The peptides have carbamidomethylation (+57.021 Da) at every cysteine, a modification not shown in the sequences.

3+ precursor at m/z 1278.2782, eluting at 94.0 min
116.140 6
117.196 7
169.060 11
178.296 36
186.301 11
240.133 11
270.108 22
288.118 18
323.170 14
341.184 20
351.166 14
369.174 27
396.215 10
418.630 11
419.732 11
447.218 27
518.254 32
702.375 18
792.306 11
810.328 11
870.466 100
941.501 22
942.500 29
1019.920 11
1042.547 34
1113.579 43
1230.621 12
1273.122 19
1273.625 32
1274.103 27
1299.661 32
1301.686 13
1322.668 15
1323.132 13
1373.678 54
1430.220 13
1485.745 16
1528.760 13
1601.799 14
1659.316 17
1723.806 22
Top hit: none found
Neutral mass: 3831.813 Da

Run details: In terms of species, the sample is from Methanococcus maripaludis. Protein cleavage by trypsin. Instrument | Orbitrap Fusion Lumos.